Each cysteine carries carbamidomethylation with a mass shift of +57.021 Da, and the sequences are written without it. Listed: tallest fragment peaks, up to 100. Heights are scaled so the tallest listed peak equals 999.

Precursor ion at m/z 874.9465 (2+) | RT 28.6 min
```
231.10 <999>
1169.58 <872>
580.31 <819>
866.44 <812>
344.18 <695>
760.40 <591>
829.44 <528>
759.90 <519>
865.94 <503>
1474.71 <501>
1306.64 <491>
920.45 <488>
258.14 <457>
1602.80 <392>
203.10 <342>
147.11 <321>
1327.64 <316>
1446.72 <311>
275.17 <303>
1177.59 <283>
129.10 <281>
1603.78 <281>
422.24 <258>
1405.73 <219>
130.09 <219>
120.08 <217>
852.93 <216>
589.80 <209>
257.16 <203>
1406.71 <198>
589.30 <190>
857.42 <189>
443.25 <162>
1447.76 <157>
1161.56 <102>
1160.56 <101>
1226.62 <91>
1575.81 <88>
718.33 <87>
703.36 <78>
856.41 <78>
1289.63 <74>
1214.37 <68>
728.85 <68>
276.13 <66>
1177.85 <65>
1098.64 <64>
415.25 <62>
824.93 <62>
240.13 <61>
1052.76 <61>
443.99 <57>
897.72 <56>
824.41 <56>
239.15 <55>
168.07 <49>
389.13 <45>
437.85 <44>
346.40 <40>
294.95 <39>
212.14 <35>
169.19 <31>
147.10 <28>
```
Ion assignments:
y1 +K	147.11
y2 +Q	275.17
y3 +F	422.24
y5 +GT	580.31
y9	920.45
y11 +TR	1177.59
y11++	589.30
y12 +E	1306.64
y13 +V	1405.73
y13++	703.36
y14++ +L	759.90
y15++ +E	824.41
b2 +TE	231.10
b3 +L	344.18
b4 +V	443.25
b7 +ETR	829.44
b11	1169.58
b12 +G	1226.62
b13 +T	1327.64
b14 +F	1474.71
b15 +Q	1602.80
y1-H2O	129.10
y1-NH3	130.09
y2-H2O	257.16
y2-NH3	258.14
y11-NH3	1160.56
y12-NH3	1289.63
b14-H2O++	728.85
a2	203.10
a4	415.25
a14	1446.72
precursor-H2O++	865.94
precursor-NH3++	866.44
internal FQ	276.13
Imm-F	120.08
y11++ isotope	589.80
y14++ isotope	760.40
y11-NH3 isotope	1161.56
Proposed peptide: TELVETRPAGDGTFQK
Estimated confidence: confident
Other candidates: none in contention
Modified residues: none | Formula: C75H121N21O27 | Calculated monoisotopic mass: 1747.8741 Da | Error: +2.5 ppm | Matched intensity: 86%

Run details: Species sampled: Homo sapiens. The fragments were produced by HCD.